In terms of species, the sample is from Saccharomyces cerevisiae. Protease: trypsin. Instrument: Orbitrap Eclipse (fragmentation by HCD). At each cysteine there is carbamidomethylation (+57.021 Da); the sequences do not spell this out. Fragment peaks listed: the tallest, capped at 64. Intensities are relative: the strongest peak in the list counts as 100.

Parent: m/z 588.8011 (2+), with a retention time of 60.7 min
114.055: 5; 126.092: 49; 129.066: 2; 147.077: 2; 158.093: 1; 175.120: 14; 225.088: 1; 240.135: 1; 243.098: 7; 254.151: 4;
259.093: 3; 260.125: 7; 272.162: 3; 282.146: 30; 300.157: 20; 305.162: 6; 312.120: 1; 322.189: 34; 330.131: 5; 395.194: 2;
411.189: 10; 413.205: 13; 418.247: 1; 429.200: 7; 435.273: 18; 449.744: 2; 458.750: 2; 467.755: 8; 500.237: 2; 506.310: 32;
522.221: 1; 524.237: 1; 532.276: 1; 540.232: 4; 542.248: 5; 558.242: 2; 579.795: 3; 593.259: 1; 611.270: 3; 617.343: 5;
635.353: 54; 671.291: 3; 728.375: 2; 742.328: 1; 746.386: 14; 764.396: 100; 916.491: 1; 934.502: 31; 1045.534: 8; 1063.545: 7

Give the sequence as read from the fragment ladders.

The precursor at m/z 588.8011, charge 2+, has a neutral mass of 1175.588 Da.

y ladder, starting at 19.018 for water plus a proton, read from the C-terminus:
y1 175.120: +156.102 = R
y2 322.189: +147.069 = F
y3 435.273: +113.084 = L/I
y4 506.310: +71.037 = A
y5 635.353: +129.043 = E
y6 764.396: +129.043 = E
y 934.502: +170.106 = maybe A + V, or G + L/I; order not shown
y 1063.545: +129.043 = E
Mass difference, last y ion to MH+: 113.05 = A with the terminal +42.01

b fragments, read from the N-terminus, starting with one proton (1.007):
b1 114.055: +113.048 = A with the terminal +42.01
b2 243.098: +129.043 = E
b 413.205: +170.107 = maybe A + V, or G + L/I; order not shown
b 542.248: +129.043 = E
b 671.291: +129.043 = E
b 742.328: +71.037 = A
The last b ion falls 416.26 short of MH+ minus water, which corresponds to an unassigned stretch

These singly charged ions give only part of the sequence: (ac)-AE[170.107]EEALFR. L stands for leucine or isoleucine, which have the same mass.

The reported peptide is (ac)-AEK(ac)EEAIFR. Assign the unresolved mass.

K(ac) weighs 170.106, for the gap of 170.107.
Peptide mass: 1175.582 Da (calculated).

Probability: 99%
Peak annotations:
764.396 → y6+
635.353 → y5+
126.092 → immonium K(ac)-NH3
322.189 → y2+
506.310 → y4+
934.502 → y7+
282.146 → int. EK(ac)-H2O
300.157 → int. EK(ac)
435.273 → y3+
175.120 → y1+
746.386 → y6-H2O+
413.205 → b3+
411.189 → int. EK(ac)E-H2O
467.755 → y7++
1045.534 → y8-H2O+
429.200 → int. EK(ac)E
243.098 → b2+
1063.545 → y8+
305.162 → y2-NH3+
542.248 → b4+
617.343 → y5-H2O+
114.055 → b1+
330.131 → int. EEA
671.291 → b5+
259.093 → int. EE
272.162 → int. EK(ac)-CO
579.795 → precursor-H2O++
500.237 → int. K(ac)EEA
395.194 → b3-H2O+
458.750 → y7-H2O++
558.242 → int. EK(ac)EE
158.093 → y1-NH3+
225.088 → b2-H2O+
524.237 → b4-H2O+
418.247 → y3-NH3+
916.491 → y7-H2O+
742.328 → b6+
312.120 → int. EEA-H2O
532.276 → y8++